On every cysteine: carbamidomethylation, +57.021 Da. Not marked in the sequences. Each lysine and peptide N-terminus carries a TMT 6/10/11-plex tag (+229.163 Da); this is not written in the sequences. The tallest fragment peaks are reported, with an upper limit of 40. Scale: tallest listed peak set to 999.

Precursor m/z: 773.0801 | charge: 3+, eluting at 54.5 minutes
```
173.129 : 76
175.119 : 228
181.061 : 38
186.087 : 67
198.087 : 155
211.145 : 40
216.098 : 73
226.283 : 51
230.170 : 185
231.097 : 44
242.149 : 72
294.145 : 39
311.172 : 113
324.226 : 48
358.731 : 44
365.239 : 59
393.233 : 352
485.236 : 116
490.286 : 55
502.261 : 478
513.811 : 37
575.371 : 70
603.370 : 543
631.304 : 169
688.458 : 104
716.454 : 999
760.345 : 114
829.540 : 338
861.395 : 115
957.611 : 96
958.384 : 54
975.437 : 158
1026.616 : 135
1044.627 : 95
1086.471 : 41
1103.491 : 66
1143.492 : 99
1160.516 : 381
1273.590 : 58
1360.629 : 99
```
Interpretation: YPLLLQSIGQNTEEPTER
Confidence: high
Other possibilities: none in contention
Modified residues: only the fixed ones
Theoretical neutral mass: 2316.2164 Da
Precursor error: +0.9 ppm
Cleavages seen: 15 of 17
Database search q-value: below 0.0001
Protein's organism: Homo sapiens
Neutral mass: 2316.218 Da
Assigned peaks:
- 175.12: y1
- 186.09: internal GQ
- 198.09: internal QS-18
- 211.15: internal PL
- 216.10: internal QS
- 230.17: intact tag
- 231.10: internal TE
- 242.15: internal LQ
- 324.23: internal PLL
- 365.24: a1
- 393.23: b1
- 485.24: y4-17
- 490.29: b2
- 502.26: y4
- 575.37: a3
- 603.37: b3
- 631.30: y5
- 688.46: a4
- 716.45: b4
- 760.35: y6
- 829.54: b5
- 861.40: y7
- 975.44: y8
- 1026.62: b7-18
- 1044.63: b7
- 1086.47: y9-17
- 1103.49: y9
- 1143.49: y10-17
- 1160.52: y10
- 1273.59: y11
- 1360.63: y12

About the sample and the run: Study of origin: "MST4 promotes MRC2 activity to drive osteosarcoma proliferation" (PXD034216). Organism of origin: Homo sapiens. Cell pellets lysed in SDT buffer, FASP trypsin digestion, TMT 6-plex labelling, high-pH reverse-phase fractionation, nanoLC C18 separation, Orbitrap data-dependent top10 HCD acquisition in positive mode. Experimental condition: strain: SaOS-2; material: osteosarcoma cells; tmt mix: MST4 overexpression and empty vector control, three replicates each. The protein sample was treated with trypsin for digestion. The instrument was Orbitrap Fusion, and the fragmentation method was HCD.